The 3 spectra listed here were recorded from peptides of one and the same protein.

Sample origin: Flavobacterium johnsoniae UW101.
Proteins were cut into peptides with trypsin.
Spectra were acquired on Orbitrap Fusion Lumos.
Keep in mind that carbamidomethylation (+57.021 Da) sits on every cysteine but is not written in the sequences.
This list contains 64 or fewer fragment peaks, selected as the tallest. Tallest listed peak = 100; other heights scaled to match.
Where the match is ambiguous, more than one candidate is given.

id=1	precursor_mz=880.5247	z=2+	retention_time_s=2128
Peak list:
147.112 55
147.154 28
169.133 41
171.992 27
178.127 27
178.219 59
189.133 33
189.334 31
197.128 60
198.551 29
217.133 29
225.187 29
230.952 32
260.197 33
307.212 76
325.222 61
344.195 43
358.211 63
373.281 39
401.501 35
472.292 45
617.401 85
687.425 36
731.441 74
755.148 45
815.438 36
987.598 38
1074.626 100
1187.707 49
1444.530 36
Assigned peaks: 147.112 y1, 260.197 y2, 373.281 y3, 617.401 y5, 731.441 y6, 987.598 y8, 1074.626 y9, 1187.707 y10, 325.222 b3, 472.292 b4, 307.212 b3-H2O, 169.133 internal-PV-CO, 197.128 internal-PV, 344.195 internal-PVF, 358.211 internal-PFL
Suggested sequence: KPVFTISQKNPFLLK
P(correct): 0.99

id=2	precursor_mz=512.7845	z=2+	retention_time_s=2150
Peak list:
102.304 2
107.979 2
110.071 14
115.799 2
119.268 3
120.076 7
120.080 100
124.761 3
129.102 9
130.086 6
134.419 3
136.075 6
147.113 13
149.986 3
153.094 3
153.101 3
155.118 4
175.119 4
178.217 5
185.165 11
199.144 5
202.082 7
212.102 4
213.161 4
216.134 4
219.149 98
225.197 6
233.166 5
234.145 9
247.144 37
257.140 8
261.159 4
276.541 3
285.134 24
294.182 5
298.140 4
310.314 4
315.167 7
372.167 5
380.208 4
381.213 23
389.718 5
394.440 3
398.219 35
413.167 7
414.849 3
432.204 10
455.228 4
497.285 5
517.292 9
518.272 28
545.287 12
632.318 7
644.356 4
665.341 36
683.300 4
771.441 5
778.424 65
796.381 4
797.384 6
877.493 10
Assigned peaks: 147.113 y1, 234.145 y2, 381.213 y3, 518.272 y4, 665.341 y5, 778.424 y6, 389.718 y6++, 877.493 y7, 247.144 b2, 644.356 b5, 129.102 y1-H2O, 130.086 y1-NH3, 216.134 y2-H2O, 219.149 a2, 185.165 internal-VL-CO, 213.161 internal-VL, 233.166 internal-LF-CO, 257.140 internal-FH-CO, 261.159 internal-LF, 285.134 internal-FH, 372.167 internal-HFS, 398.219 internal-LFH, 432.204 internal-FHF, 497.285 internal-VLFH, 545.287 internal-LFHF, 110.071 Imm-H, 120.080 Imm-F
Suggested sequence: FVLFHFSK
P(correct): 0.99

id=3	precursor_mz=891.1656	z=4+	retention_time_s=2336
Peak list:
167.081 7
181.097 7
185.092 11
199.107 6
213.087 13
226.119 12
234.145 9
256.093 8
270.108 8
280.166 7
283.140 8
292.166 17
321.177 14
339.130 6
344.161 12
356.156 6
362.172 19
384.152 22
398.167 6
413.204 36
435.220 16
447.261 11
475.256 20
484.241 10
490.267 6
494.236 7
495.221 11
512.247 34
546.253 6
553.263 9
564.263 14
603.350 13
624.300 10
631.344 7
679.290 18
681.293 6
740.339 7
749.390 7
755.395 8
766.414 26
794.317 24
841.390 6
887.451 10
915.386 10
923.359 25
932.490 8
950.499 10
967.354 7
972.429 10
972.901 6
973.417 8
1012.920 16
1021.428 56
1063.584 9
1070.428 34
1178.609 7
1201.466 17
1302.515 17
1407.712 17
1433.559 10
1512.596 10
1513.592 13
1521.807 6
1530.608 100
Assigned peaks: 234.145 y2, 321.177 y3, 435.220 y4, 564.263 y5, 679.290 y6, 794.317 y7, 923.359 y8, 1070.428 y9, 1201.466 y10, 1302.515 y11, 1433.559 y12, 1530.608 y13, 915.386 y16++, 972.901 y17++, 1021.428 y18++, 681.293 y18+++, 292.166 b2, 490.267 b4, 766.414 b6, 950.499 b8, 1063.584 b9, 1178.609 b10, 1407.712 b13, 546.253 y5-H2O, 1512.596 y13-H2O, 1513.592 y13-NH3, 1012.920 y18-NH3++, 749.390 b6-NH3, 932.490 b8-H2O, 167.081 internal-PS-H2O, 181.097 internal-PT-H2O, 185.092 internal-PS, 199.107 internal-PT, 213.087 internal-PD, 270.108 internal-PDG, 344.161 internal-PTY-H2O, 362.172 internal-PTY, 384.152 internal-PDGN, 413.204 internal-PSID, 475.256 internal-PTYL, 484.241 internal-PSIDA, 512.247 internal-PDGNK
Suggested sequence: YKPTYLPSIDASALPDGNKPMTMFEDDENSSK
P(correct): 0.98

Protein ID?
Hypothetical lipoprotein (Fjoh_4802, A5FAH6).

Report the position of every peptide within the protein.
YKPTYLPSIDASALPDGNKPMTMFEDDENSSK (30-61), FVLFHFSK (112-119), KPVFTISQKNPFLLK (385-399).

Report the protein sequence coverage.
They account for 55 of the protein's 407 residues (14%).